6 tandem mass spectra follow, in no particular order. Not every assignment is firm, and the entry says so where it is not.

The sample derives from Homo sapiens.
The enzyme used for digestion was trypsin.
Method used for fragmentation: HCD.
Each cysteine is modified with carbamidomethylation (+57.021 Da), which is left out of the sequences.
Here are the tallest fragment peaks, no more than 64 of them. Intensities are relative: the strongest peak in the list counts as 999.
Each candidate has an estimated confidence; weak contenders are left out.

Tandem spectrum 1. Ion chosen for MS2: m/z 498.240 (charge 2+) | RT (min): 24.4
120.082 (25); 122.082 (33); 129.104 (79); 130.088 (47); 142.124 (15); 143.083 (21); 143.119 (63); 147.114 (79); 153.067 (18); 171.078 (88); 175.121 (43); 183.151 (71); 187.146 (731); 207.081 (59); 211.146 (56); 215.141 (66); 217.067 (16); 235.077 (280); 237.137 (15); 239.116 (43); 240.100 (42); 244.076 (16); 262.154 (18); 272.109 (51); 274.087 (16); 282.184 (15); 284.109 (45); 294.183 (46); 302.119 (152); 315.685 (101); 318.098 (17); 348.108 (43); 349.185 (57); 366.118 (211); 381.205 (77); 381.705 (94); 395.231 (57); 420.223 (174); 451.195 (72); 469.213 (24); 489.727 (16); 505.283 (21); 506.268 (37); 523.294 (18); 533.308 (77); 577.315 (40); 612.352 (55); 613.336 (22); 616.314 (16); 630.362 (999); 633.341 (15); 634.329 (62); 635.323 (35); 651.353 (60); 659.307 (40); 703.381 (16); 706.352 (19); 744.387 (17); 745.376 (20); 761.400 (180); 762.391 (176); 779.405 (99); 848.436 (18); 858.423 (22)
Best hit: M(+15.99)SMPIASSR (near certain, 99%)
Explained intensity: 54%
Bond coverage: 8 of 8
Species: Homo sapiens
Measured neutral mass: 994.465 Da
Order taken from the database: none
Marked peaks: y6 (630.36), b2 (235.08), b3 (366.12), y7 (761.40), y4 (420.22), b3-CH4SO (302.12), y6(2+) (315.69), b2-CH4SO (171.08), y5 (533.31), y7(2+) (381.21), internal-PI-CO (183.15), a2 (207.08), y3 (349.19), internal-PI (211.15), y6-H2O (612.35), b3-H2O (348.11), y1 (175.12), y6-NH3 (613.34), y2 (262.15), y8 (848.44), b2-H2O (217.07), p-NH3(2+) (489.73), internal-PIA (282.18)

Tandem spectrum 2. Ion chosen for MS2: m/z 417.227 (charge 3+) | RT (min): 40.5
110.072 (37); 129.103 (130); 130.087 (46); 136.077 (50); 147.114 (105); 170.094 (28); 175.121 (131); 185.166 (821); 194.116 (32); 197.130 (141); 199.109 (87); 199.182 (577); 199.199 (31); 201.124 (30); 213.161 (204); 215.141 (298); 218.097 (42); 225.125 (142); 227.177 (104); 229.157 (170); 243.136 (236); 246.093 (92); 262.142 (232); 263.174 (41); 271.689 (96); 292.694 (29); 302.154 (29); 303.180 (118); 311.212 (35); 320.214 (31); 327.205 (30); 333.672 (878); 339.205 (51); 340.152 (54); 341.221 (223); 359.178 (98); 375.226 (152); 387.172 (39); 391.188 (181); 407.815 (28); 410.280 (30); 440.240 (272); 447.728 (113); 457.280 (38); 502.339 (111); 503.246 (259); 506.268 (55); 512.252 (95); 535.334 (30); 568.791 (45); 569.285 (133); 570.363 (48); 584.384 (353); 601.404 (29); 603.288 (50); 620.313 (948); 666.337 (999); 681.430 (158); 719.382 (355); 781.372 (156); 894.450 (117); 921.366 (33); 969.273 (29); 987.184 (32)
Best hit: no confident match
Measured neutral mass: 1248.659 Da

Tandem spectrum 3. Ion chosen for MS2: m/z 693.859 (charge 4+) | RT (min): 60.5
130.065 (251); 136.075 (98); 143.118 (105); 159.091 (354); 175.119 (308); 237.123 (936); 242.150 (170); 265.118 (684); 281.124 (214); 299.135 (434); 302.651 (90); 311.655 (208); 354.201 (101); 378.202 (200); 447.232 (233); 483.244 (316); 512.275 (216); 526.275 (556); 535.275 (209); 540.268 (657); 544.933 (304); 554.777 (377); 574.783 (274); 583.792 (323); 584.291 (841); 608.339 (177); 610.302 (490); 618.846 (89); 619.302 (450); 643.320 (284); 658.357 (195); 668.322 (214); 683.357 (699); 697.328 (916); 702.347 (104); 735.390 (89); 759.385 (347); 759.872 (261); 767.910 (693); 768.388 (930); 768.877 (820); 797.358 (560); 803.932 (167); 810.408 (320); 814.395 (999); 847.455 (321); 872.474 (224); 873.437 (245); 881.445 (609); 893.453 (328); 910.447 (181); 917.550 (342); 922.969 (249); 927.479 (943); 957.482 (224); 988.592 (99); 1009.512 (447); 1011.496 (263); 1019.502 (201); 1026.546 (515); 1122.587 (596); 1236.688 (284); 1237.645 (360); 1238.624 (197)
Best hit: GSRPHSLTGWSAPSNPLVIMVTGNHR picked at isotope +1 (very likely, 90%)
Explained intensity: 50%
Bond coverage: 16 of 25
Species: Homo sapiens
Measured neutral mass: 2771.407 Da (M+1 peak)
Order taken from the database: G1-H5, T8-G9, P13-N15, G23-H25
Marked peaks: y7 (814.40), y8 (927.48), y5 (584.29), y6 (683.36), y14(2+) (767.91), b10(2+) (540.27), y9 (1026.55), b12-H2O(2+) (610.30), b12(2+) (619.30), y9-NH3 (1009.51), internal-PSN (299.14), immonium W (159.09), b9 (893.45), b11(2+) (583.79), y4 (483.24), y1 (175.12), b16(3+) (544.93), y11 (1236.69), b11-H2O(2+) (574.78), b18(2+) (922.97), b17(2+) (873.44), b9(2+) (447.23), y14(3+) (512.28), internal-PSN-H2O (281.12), b5 (535.28), b6(2+) (311.66), y8-NH3 (910.45), internal-PSNPLV (608.34), b14-H2O(2+) (702.35), b6-H2O(2+) (302.65), y11(2+) (618.85), b7 (735.39)

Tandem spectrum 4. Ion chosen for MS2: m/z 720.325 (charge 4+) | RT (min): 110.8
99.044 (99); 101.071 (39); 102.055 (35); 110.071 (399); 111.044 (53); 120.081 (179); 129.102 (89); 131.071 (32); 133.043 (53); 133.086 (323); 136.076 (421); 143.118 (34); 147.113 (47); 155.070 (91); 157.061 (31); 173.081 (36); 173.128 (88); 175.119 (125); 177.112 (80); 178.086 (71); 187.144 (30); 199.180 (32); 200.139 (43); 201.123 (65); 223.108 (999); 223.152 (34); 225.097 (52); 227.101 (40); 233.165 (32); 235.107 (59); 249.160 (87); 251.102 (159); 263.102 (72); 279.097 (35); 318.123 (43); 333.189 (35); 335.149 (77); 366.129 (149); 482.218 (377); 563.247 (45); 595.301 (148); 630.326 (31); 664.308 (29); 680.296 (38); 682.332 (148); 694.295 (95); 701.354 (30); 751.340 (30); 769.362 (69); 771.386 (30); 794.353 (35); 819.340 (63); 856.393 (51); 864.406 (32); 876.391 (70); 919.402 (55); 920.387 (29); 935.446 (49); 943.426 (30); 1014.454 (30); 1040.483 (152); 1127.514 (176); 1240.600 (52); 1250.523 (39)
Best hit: SYDFISHCAAQGYHISPSSSSLFCR picked at isotope +1 (very likely, 90%)
Explained intensity: 71%
Bond coverage: 15 of 24
Species: Homo sapiens
Measured neutral mass: 2877.271 Da (M+1 peak)
Order taken from the database: S1-Y2, F4-I5, S6-H7, C8-H14
Marked peaks: a2 (223.11), immonium Y (136.08), immonium H (110.07), y3 (482.22), immonium F (120.08), y10 (1127.51), b2 (251.10), y9 (1040.48), b3 (366.13), y5 (682.33), y4 (595.30), y1 (175.12), internal-IS-CO (173.13), y2 (335.15), internal-DF (263.10), y23(3+) (876.39), y6 (769.36), internal-IS (201.12), b14(2+) (819.34), internal-DF-CO (235.11), b16(2+) (919.40), immonium C(cam) (133.04), y11 (1240.60), internal-SH (225.10), y7 (856.39), y2-NH3 (318.12), immonium Q (101.07), internal-YD (279.10), y18(2+) (1014.45), y8 (943.43), y20(3+) (751.34)

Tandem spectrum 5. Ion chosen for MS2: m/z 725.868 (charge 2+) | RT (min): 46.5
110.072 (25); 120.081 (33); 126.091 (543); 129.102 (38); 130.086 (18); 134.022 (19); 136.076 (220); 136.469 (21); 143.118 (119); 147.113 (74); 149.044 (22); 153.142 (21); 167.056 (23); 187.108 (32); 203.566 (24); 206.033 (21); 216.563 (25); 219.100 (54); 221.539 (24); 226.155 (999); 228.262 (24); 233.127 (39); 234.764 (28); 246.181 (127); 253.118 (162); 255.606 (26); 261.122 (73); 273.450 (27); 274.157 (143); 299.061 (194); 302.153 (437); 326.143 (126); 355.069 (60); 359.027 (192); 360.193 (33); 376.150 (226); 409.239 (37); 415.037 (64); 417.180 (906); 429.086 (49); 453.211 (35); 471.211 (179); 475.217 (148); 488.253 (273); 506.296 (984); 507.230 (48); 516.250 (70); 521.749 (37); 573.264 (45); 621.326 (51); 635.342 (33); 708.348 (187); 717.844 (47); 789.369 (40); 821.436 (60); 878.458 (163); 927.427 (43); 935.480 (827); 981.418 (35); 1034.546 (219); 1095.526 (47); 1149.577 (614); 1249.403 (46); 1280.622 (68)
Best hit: (+42.01)-KMDVGGLSDPYVK (likely, 70%) / K(+42.01)MDVGGLSDPYVK (long shot, 25%)
These differ only in where the modification sits.
Measured neutral mass: 1449.721 Da
Marked peaks for the leading candidate: y4 (506.30), b3 (417.18), y9 (935.48), y11 (1149.58), b2 (302.15), a4 (488.25), internal-DPY (376.15), immonium Y (136.08), y10 (1034.55), y6 (708.35), y8 (878.46), internal-DPYV (475.22), a2 (274.16), y2 (246.18), a1 (143.12), y1 (147.11), internal-PY (261.12), b4 (516.25), y12 (1280.62), y7 (821.44), y5 (621.33), b5 (573.26), b9-H2O (927.43), internal-PY-CO (233.13), y1-H2O (129.10), b10(2+) (521.75), y3 (409.24), internal-PYV (360.19), y1-NH3 (130.09)

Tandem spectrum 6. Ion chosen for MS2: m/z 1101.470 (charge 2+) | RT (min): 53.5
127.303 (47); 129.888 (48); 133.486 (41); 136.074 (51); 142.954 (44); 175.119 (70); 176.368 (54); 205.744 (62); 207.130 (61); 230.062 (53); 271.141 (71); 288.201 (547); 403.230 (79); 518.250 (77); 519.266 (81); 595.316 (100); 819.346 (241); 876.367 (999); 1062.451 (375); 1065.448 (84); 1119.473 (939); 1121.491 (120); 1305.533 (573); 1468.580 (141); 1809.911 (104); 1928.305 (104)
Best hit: VNGFSNNYWGWGGEDDDLR picked at isotope +1 (very likely, 90%)
Explained intensity: 82%
Bond coverage: 10 of 18
Species: Homo sapiens
Measured neutral mass: 2200.925 Da (M+1 peak)
Order taken from the database: V1-G3, F4-Y8, G13-D15
Marked peaks: y8 (876.37), y10 (1119.47), y11 (1305.53), y2 (288.20), y9 (1062.45), y7 (819.35), b10-H2O (1121.49), b9-NH3 (1065.45), y3 (403.23), y4 (518.25), b3 (271.14), y1 (175.12), immonium Y (136.07)